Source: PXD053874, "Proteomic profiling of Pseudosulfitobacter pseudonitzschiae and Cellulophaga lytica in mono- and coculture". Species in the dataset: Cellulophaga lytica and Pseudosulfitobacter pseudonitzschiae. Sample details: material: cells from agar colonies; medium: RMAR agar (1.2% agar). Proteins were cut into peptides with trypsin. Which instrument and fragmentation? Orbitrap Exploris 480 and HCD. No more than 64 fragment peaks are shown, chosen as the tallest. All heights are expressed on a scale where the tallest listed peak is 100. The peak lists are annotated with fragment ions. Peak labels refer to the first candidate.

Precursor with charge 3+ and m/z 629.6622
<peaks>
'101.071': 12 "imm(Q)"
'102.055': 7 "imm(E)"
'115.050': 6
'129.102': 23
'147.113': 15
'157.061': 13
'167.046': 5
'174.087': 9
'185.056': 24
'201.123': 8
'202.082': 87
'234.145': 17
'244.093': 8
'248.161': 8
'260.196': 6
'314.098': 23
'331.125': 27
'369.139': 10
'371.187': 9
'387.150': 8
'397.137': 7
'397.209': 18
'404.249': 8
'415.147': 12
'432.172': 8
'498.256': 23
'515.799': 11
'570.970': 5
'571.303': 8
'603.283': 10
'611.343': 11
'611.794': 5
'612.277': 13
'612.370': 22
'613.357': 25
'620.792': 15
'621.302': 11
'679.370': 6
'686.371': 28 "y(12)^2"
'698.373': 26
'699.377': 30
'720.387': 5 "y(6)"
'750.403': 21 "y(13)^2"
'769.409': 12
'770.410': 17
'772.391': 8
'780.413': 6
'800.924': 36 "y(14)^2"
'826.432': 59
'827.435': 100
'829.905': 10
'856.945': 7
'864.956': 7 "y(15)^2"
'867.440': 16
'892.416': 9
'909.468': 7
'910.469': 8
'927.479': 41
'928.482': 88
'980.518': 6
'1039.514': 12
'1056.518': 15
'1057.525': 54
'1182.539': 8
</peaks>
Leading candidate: ASQTQGNRPQVTETITR (confidence 0.85)
Modified residues: none; Precursor mass error: +2.2 ppm; Matched intensity: 10%; Organism: Cellulophaga lytica; Measured neutral mass: 1885.965 Da; Termini: one end was not made by the enzyme